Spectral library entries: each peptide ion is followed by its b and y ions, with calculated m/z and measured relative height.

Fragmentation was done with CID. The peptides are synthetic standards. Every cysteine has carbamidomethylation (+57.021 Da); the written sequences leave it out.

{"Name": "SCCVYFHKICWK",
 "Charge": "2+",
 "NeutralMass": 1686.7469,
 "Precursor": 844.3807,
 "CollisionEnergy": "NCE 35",
 "ions": [[248.070,1,"b2"],[333.192,29,"y2"],[408.101,16,"b3"],[436.234,8,"y6++"],[493.223,52,"y3"],[507.169,8,"b4"],[509.768,5,"y7++"],[591.300,3,"y8++"],[598.273,6,"b9++"],[606.307,53,"y4"],[670.232,22,"b5"],[678.288,23,"b10++"],[720.849,76,"y10++"],[734.402,38,"y5"],[771.328,74,"b11++"],[800.865,36,"y11++"],[817.301,36,"b6"],[871.461,90,"y6"],[954.360,40,"b7"],[1018.529,79,"y7"],[1082.455,50,"b8"],[1181.592,100,"y8"],[1195.539,74,"b9"],[1280.661,21,"y9"],[1355.569,34,"b10"],[1440.692,17,"y10"],[1541.649,10,"b11"]]}

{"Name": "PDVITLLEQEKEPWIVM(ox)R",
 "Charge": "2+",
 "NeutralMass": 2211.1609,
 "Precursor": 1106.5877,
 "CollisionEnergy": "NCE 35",
 "ions": [[312.155,1,"b3"],[322.154,1,"y2"],[421.223,1,"y3"],[425.239,1,"b4"],[526.287,1,"b5"],[534.307,1,"y4"],[602.313,1,"y9++"],[633.851,1,"b11++"],[639.371,2,"b6"],[666.342,1,"y10++"],[698.372,1,"b12++"],[720.386,1,"y5"],[752.455,2,"b7"],[787.406,1,"y12++"],[817.439,12,"y6"],[839.938,1,"b14++"],[843.948,1,"y13++"],[881.498,2,"b8"],[894.472,2,"y14++"],[896.480,1,"b15++"],[946.482,6,"y7"],[951.014,1,"y15++"],[1000.548,6,"y16++"],[1009.556,2,"b9"],[1019.532,1,"b17++"],[1074.576,100,"y8"],[1138.599,3,"b10"],[1203.619,2,"y9"],[1266.694,3,"b11"],[1331.678,3,"y10"],[1395.737,10,"b12"],[1460.720,4,"y11"],[1492.789,1,"b13"],[1573.804,3,"y12"],[1678.869,1,"b14"],[1686.888,1,"y13"],[1787.936,1,"y14"],[1791.953,2,"b15"],[1891.021,1,"b16"],[1901.020,1,"y15"]]}

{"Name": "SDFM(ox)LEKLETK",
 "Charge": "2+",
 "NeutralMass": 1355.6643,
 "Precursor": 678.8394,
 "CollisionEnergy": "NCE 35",
 "ions": [[203.066,1,"b2"],[248.160,22,"y2"],[309.695,1,"y5++"],[350.135,5,"b3"],[374.216,1,"y6++"],[377.203,3,"y3"],[434.199,1,"b7++"],[490.287,11,"y4"],[497.170,6,"b4"],[504.276,8,"y8++"],[555.263,1,"b9++"],[577.810,100,"y9++"],[605.787,2,"b10++"],[610.254,6,"b5"],[618.382,19,"y5"],[635.323,6,"y10++"],[739.297,8,"b6"],[747.425,15,"y6"],[860.509,19,"y7"],[867.392,2,"b7"],[980.476,7,"b8"],[1007.544,6,"y8"],[1109.518,39,"b9"],[1154.613,2,"y9"],[1210.566,8,"b10"],[1269.640,1,"y10"]]}

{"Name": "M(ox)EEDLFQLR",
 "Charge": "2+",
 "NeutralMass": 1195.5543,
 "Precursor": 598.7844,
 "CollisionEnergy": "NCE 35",
 "ions": [[175.119,4,"y1"],[277.085,20,"b2"],[282.169,1,"y4++"],[288.203,25,"y2"],[338.711,1,"y5++"],[396.224,1,"y6++"],[406.128,29,"b3"],[416.262,52,"y3"],[460.745,1,"y7++"],[521.155,26,"b4"],[525.267,5,"y8++"],[563.330,100,"y4"],[634.239,26,"b5"],[676.414,37,"y5"],[781.307,19,"b6"],[791.441,72,"y6"],[909.366,13,"b7"],[920.484,76,"y7"],[1022.450,13,"b8"],[1049.526,8,"y8"]]}